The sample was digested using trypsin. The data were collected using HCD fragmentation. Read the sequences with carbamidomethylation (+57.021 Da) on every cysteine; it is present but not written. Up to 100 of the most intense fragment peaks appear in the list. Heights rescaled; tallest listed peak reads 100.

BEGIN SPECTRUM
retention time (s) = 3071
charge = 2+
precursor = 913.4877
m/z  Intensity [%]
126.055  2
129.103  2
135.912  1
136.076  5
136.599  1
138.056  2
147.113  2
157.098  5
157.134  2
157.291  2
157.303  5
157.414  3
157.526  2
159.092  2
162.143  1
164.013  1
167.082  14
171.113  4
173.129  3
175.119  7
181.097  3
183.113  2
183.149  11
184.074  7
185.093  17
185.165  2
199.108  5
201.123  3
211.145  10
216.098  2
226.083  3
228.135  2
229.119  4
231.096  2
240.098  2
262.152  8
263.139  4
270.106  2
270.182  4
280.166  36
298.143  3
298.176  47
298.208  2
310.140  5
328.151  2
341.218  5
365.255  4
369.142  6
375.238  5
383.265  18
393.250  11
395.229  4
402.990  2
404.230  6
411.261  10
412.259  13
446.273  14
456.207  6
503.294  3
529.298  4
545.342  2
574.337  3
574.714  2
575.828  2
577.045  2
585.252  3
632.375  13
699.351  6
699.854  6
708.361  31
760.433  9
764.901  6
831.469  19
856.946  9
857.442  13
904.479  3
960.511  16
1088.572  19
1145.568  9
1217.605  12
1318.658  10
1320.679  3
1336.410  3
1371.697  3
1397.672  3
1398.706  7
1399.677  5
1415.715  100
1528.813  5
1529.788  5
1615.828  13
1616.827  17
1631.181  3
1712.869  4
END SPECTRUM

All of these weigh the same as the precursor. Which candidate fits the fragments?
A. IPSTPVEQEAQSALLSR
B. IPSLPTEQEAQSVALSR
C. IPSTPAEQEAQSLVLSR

The answer is B, IPSLPTEQEAQSVALSR. Looking at matched b and y ions, we get 10 for A, 21 for B and 10 for C.

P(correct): 99%
Fragment matches: y1 (175.12), y2 (262.15), y3 (375.24), y4 (446.27), y5 (545.34), y6 (632.38), y7 (760.43), y8 (831.47), y9 (960.51), y10 (1088.57), y11 (1217.61), y12 (1318.66), y13 (1415.72), y13^2+ (708.36), y14^2+ (764.90), y15 (1615.83), y16 (1712.87), y16^2+ (856.95), b2 (211.15), b3 (298.18), b4 (411.26), y13-H2O^2+ (699.35), y13-NH3^2+ (699.85), b3-H2O (280.17), b4-H2O (393.25), a2 (183.15), a3 (270.18), a4 (383.27), precursor-H2O^2+ (904.48), int PS-CO (157.10), int PS-H2O (167.08), int VA (171.11), int SL-CO (173.13), int PT-H2O (181.10), int SL-H2O (183.11), int PS (185.09), int PT (199.11), int SL (201.12), int QS (216.10), int TE (231.10), int PTE-H2O (310.14), int PTE (328.15), int PSLP (395.23), int PTEQ (456.21), int PTEQE (585.25), y16^2+ iso1 (857.44), y15 iso1 (1616.83)